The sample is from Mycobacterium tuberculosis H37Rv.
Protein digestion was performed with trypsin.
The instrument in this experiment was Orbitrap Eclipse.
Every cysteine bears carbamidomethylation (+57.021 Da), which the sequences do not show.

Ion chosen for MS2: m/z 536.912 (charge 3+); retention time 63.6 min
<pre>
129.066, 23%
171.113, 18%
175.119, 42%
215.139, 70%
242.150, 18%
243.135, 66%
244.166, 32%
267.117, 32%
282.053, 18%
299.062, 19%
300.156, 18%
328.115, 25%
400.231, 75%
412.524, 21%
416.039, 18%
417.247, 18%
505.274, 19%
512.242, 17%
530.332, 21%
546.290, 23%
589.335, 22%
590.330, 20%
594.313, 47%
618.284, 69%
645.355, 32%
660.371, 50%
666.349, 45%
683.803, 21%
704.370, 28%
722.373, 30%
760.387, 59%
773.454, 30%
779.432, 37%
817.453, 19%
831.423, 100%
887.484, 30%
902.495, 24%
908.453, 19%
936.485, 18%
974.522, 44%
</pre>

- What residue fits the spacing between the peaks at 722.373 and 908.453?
  Spacing 186.080 -> tryptophan (W), residue mass 186.079.

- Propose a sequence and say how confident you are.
  IEMPDDWQGHPQR
How sure: 99%
Also possible: nothing close

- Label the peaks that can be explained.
  175.119 (y1), 215.139 (a2), 243.135 (b2), 328.115 (int. PDD), 400.231 (y3), 412.524 (y10(3+)), 512.242 (y8(2+)), 594.313 (y5), 618.284 (y10(2+)), 683.803 (y11(2+)), 722.373 (y6), 908.453 (y7)
Likely also present: AGIADVEIER/2 at m/z 536.79, with 129.066 (b2), 242.150 (b3), 417.247 (y3), 546.290 (y4), 645.355 (y5), 760.387 (y6), 831.423 (y7)